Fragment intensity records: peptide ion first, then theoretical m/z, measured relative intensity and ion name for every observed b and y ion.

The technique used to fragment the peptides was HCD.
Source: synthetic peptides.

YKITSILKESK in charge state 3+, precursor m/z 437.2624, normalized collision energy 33
147.113: 0.543 <y1> | 234.145: 0.761 <y2>
292.166: 0.348 <b2> | 302.687: 0.109 <y5^2>
363.187: 0.522 <y3> | 402.745: 0.261 <y7^2>
405.250: 0.196 <b3> | 453.269: 0.543 <y8^2>
491.282: 0.913 <y4> | 509.811: 0.304 <y9^2>
573.858: 0.239 <y10^2> | 582.337: 0.087 <b10^2>
593.329: 0.217 <b5> | 604.366: 0.935 <y5>
717.451: 0.348 <y6> | 804.483: 0.978 <y7>
819.497: 0.065 <b7> | 905.530: 1.000 <y8>
1018.614: 0.152 <y9>

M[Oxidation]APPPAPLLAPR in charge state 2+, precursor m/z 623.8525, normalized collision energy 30
219.080: 0.070 <b2> | 316.133: 0.050 <b3>
333.719: 0.070 <y6^2> | 417.763: 0.070 <y8^2>
466.290: 0.620 <y9^2> | 514.816: 1.000 <y10^2>
666.430: 0.090 <y6> | 737.467: 0.020 <y7>
834.520: 0.290 <y8> | 931.572: 0.240 <y9>
1028.625: 0.270 <y10> | 1099.662: 0.010 <y11>

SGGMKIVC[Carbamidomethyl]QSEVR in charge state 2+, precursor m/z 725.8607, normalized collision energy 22
175.119: 0.210 <y1> | 202.082: 0.100 <b3>
274.187: 0.390 <y2> | 333.123: 0.250 <b4>
403.230: 0.030 <y3> | 461.218: 0.300 <b5>
490.262: 0.110 <y4> | 559.803: 0.330 <y9^2>
574.302: 0.640 <b6> | 618.321: 0.090 <y5>
625.323: 0.070 <y10^2> | 653.834: 0.220 <y11^2>
673.370: 0.450 <b7> | 682.345: 0.080 <y12^2>
778.351: 0.610 <y6> | 833.401: 0.040 <b8>
877.420: 1.000 <y7> | 961.459: 0.080 <b9>
990.504: 0.780 <y8> | 1118.599: 0.170 <y9>
1177.534: 0.220 <b11> | 1276.602: 0.110 <b12>

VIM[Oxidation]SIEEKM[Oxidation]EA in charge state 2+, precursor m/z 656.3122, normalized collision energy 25
213.160: 0.590 <b2> | 219.098: 0.110 <y2>
360.195: 0.770 <b3> | 366.133: 0.160 <y3>
447.227: 0.270 <b4> | 473.749: 0.010 <b8^2>
494.228: 0.280 <y4> | 547.267: 0.180 <b9^2>
550.236: 1.000 <y9^2> | 560.311: 0.170 <b5>
606.778: 0.390 <y10^2> | 611.788: 0.830 <b10^2>
623.271: 0.350 <y5> | 689.354: 0.150 <b6>
752.313: 1.000 <y6> | 818.396: 0.110 <b7>
865.397: 0.270 <y7> | 946.491: 0.150 <b8>
952.429: 0.880 <y8> | 1093.527: 0.160 <b9>
1099.465: 0.880 <y9> | 1212.549: 0.040 <y10>
1222.569: 0.020 <b10>

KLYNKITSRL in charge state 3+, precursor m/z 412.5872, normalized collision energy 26
132.102: 0.010 <y1> | 242.186: 0.020 <b2>
295.187: 0.040 <y5^2> | 359.235: 0.040 <y6^2>
375.235: 0.140 <y3> | 380.739: 0.060 <b6^2>
405.250: 0.030 <b3> | 416.256: 0.060 <y7^2>
476.283: 1.000 <y4> | 497.788: 0.260 <y8^2>
519.293: 0.070 <b4> | 554.330: 0.360 <y9^2>
589.367: 0.280 <y5> | 647.388: 0.200 <b5>
717.462: 0.040 <y6> | 831.505: 0.040 <y7>

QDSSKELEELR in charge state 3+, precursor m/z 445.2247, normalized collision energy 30
175.119: 0.260 <y1> | 244.093: 0.030 <b2>
288.203: 0.550 <y2> | 417.246: 0.650 <y3>
458.759: 0.120 <y7^2> | 502.275: 0.120 <y8^2>
545.791: 0.220 <y9^2> | 546.288: 1.000 <y4>
603.304: 0.190 <y10^2> | 659.372: 0.500 <y5>
788.415: 0.410 <y6> | 916.510: 0.050 <y7>

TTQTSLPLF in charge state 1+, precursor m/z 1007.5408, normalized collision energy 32
203.103: 0.100 <b2> | 279.170: 0.220 <y2>
331.161: 0.350 <b3> | 376.223: 1.000 <y3>
432.209: 0.220 <b4> | 489.307: 0.210 <y4>
519.241: 0.110 <b5> | 632.325: 0.100 <b6>

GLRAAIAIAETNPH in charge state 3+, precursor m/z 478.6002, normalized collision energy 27
156.077: 0.100 <y1> | 253.130: 0.350 <y2>
327.214: 0.100 <b3> | 334.654: 0.040 <y6^2>
367.172: 0.040 <y3> | 383.750: 0.040 <b8^2>
391.196: 0.040 <y7^2> | 468.220: 0.270 <y4>
469.288: 0.060 <b5> | 582.372: 0.180 <b6>
597.263: 0.330 <y5> | 653.409: 1.000 <b7>
668.300: 0.610 <y6> | 766.493: 0.280 <b8>
781.384: 0.090 <y7> | 837.531: 0.050 <b9>

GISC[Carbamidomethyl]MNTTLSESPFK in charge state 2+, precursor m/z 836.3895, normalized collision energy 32
147.113: 0.200 <y1> | 171.113: 0.390 <b2>
258.145: 0.170 <b3> | 294.181: 0.120 <y2>
391.234: 0.810 <y3> | 418.175: 0.060 <b4>
478.266: 0.690 <y4> | 549.216: 0.030 <b5>
607.309: 0.180 <y5> | 663.259: 0.030 <b6>
694.341: 0.810 <y6> | 707.821: 0.030 <y12^2>
751.337: 0.040 <y13^2> | 807.425: 0.470 <y7>
908.472: 0.690 <y8> | 1009.520: 0.600 <y9>
1123.563: 1.000 <y10> | 1254.604: 0.620 <y11>
1414.634: 0.170 <y12> | 1501.666: 0.300 <y13>

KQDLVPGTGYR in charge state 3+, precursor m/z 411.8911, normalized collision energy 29
175.119: 0.170 <y1> | 257.161: 0.110 <b2>
325.666: 0.690 <y6^2> | 338.182: 0.030 <y2>
372.188: 0.210 <b3> | 395.204: 0.150 <y3>
485.272: 0.570 <b4> | 496.251: 0.270 <y4>
553.273: 0.940 <y5> | 584.340: 0.250 <b5>
650.326: 1.000 <y6> | 738.414: 0.010 <b7>